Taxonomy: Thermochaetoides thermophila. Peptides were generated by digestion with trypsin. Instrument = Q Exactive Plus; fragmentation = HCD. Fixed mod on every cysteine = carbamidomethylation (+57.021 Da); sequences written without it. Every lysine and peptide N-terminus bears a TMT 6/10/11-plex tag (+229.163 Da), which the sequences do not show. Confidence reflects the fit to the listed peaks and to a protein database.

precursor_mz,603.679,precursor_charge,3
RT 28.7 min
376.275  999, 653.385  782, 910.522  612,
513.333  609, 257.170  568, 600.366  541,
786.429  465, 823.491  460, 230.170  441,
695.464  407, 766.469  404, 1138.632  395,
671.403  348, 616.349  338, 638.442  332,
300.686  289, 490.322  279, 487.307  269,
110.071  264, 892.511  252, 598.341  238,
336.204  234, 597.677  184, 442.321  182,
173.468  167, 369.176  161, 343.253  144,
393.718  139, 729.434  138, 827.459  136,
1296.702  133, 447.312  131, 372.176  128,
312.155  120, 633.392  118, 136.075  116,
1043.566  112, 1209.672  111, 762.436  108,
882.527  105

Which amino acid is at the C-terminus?
K, that is, lysine.

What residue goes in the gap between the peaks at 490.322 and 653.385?
The distance between the peaks is 163.063, which fits the residue mass of tyrosine (Y), 163.063.

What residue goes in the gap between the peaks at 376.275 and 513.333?
Observed difference: 137.058. Matching residue: histidine (H). Residue mass: 137.059.

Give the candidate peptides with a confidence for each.
LFYLGSLDASHK, probability 0.99

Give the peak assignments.
immonium H = 110.071, immonium Y = 136.075, whole tag = 230.170, y2++ = 257.170, y3++ = 300.686, y4++ = 336.204, b1 = 343.253, y1 = 376.275, y5++ = 393.718, b2 = 490.322, y2 = 513.333, p-H2O+++ = 597.677, y3 = 600.366, b3 = 653.385, y4 = 671.403, b4 = 766.469, y5 = 786.429, b5 = 823.491, a6 = 882.527, b6-H2O = 892.511, b6 = 910.522, y8 = 1043.566, b8 = 1138.632, b9 = 1209.672, b10 = 1296.702

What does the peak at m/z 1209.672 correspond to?
The ion at m/z 1209.672 is b9, corresponding to the first 9 residues (LFYLGSLDA), charge 1+.

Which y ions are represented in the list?
y1, y2, y3, y4, y5 and y8.

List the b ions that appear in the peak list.
b1, b2, b3, b4, b5, b6, b8, b9 and b10.

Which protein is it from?
Vacuolar protein sorting-associated protein 17 (CTHT_0037840, G0S876, Chaetomium thermophilum), residues 317 to 328.